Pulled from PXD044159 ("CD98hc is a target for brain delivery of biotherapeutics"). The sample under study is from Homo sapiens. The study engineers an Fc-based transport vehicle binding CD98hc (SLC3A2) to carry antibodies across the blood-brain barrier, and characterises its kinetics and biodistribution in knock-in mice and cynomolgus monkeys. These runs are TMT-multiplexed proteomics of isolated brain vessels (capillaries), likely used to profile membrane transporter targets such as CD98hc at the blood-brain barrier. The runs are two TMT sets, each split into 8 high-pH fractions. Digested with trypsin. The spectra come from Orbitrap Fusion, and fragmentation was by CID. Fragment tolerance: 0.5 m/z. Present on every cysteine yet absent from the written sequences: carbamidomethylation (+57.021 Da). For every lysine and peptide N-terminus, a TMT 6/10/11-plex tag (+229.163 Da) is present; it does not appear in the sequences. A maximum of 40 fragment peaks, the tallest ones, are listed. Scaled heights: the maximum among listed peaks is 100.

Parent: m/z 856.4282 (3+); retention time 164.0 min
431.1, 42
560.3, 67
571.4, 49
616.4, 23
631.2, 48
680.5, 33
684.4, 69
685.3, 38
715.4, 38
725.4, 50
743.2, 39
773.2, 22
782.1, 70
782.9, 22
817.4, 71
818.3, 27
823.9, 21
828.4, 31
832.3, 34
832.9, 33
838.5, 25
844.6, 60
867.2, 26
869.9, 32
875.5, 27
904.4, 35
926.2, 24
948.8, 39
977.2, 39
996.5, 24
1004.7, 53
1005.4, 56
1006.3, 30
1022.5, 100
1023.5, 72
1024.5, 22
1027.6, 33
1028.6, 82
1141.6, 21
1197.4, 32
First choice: SVLSVCFPGCLLTSGEAEQQR
Match probability: 0.99
Elemental formula: C106[13C]4H180N29[15N]O36S2
Calculated mass: 2566.2722 Da
Precursor mass error: -3.7 ppm
Share of listed intensity explained: 54%
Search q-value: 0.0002
Protein match: Guanine nucleotide-binding protein subunit alpha-13 (GNA13, Q14344)
Protein's organism: Homo sapiens
Neutral mass: 2566.263 Da
Order not fixed by the main ion series: S1-S4, P8-L12, G15-E16
Peak identities: 431.1 is y_3, 560.3 is y_4, 631.2 is y_5, 817.4 is y_7, 904.4 is y_8, 1005.4 is y_9, 616.4 is b_4, 715.4 is b_5, 875.5 is b_6, 1022.5 is b_7, 782.1 is b_12++, 832.3 is b_13++, 1004.7 is b_17++, 1197.4 is b_20++, 867.2 is b_14-H2O++, 773.2 is b_12-H2O++ or y_14++, 823.9 is b_13-H2O++ or b_13-NH3++, 818.3 is y_7 M+1, 1006.3 is y_9 M+1, 1023.5 is b_7 M+1